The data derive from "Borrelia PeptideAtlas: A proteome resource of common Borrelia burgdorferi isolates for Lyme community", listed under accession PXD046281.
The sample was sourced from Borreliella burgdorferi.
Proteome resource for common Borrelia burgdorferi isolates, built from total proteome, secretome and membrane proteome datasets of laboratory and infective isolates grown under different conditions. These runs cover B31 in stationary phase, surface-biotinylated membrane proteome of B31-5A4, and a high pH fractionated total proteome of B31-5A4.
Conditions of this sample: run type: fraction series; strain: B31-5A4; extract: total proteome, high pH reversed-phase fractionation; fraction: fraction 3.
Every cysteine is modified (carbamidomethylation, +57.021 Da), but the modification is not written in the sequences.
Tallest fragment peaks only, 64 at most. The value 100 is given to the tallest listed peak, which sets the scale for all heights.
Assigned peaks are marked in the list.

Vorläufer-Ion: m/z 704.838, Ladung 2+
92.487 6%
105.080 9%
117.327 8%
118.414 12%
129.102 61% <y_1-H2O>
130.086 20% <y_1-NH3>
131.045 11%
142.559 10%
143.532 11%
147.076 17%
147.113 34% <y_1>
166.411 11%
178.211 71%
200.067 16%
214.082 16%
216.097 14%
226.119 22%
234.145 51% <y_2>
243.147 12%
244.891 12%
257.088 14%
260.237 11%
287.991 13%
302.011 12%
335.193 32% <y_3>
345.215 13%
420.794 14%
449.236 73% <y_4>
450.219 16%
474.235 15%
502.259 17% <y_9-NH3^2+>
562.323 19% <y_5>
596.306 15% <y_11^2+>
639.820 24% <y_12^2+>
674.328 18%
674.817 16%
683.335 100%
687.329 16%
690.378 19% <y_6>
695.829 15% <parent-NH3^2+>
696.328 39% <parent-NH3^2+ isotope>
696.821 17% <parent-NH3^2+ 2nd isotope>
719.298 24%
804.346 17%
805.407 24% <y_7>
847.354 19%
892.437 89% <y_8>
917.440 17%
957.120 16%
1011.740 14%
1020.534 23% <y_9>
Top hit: [+42.0106]-SSGNKSDQINTSK with an M+1 precursor [0.90]
Elemental formula: C55H94N18O25
Bonds covered: 11 of 12
Neutral mass: 1407.661 Da (M+1 peak)